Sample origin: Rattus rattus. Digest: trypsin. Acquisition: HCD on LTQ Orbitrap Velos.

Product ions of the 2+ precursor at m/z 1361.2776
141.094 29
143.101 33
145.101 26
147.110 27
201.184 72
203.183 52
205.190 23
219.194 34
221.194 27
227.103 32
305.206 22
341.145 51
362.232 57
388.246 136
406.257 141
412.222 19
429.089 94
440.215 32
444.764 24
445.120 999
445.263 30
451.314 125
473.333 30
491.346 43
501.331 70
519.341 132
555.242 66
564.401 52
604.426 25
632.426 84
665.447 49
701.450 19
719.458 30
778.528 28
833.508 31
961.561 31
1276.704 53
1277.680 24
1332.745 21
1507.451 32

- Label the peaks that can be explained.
    451.314 y1 +K(itraq8)
  564.401 y2 +L
  665.447 y3 +T
  778.528 y4 +I
  1332.745 y9
  406.257 b1 +(itraq8)-T
  519.341 b2 +I
  632.426 b3 +L
  719.458 b4 +S
  833.508 b5 +N
  961.561 b6 +Q
  1276.704 b9 +TVD
  501.331 b2-18
  701.450 b4-18
  491.346 a2
  604.426 a3
  341.145 int. PEN
  440.215 int. PENV
  555.242 int. PENVD
  305.206 whole tag

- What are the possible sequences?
  (itraq8)-TILSNQTVDIPENVDITLK(itraq8) 0.99

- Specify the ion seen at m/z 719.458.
  For m/z 719.458, the assignment is b4: the first 4 residues (TILS), charge 1+.